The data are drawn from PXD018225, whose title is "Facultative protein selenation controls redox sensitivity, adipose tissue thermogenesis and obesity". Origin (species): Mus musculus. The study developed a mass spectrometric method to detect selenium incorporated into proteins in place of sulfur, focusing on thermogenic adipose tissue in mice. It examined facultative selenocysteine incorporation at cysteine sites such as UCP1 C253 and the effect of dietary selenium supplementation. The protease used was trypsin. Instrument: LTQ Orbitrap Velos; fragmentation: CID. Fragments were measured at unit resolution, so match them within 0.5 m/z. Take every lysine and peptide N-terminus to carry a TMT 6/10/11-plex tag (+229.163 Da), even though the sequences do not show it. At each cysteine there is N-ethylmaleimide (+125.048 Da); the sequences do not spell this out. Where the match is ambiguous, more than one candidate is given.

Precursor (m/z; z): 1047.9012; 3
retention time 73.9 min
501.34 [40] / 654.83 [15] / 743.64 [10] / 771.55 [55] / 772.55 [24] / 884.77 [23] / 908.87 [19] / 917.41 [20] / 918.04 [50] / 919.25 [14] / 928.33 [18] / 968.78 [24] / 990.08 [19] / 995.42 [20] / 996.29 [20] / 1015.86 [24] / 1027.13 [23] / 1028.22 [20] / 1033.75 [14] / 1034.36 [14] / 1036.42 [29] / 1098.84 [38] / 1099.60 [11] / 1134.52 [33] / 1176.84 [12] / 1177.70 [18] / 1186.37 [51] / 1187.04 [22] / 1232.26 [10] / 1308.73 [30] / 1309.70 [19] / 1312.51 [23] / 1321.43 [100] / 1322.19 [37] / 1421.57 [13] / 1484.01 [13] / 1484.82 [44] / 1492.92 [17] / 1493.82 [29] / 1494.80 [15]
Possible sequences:
1) ALKPPCDLSMQSVEIAGTTDGIRR 0.90
Mods: only the fixed ones
Molecular formula: C129[13C]8H231N35[15N]2O42S2
Share of listed intensity explained: 52%
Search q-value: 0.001
From protein: Long-chain-fatty-acid--CoA ligase 1 (Acsl1, P41216)
Protein positions: 50-73
Taxon: Mus musculus
Measured neutral mass: 3140.682 Da
Peak identities: 501.34 is y4, 917.41 is y17++, 1186.37 is y21++, 1421.57 is y23++, 771.55 is b3, 1308.73 is b7, 654.83 is b7++, 884.77 is b11++, 928.33 is b12++, 1098.84 is b15++, 1134.52 is b16++, 1321.43 is b20++, 990.08 is b23+++, 968.78 is b13-H2O++, 743.64 is a3 or y14-NH3++, 772.55 is b3 13C, 1309.70 is b7 13C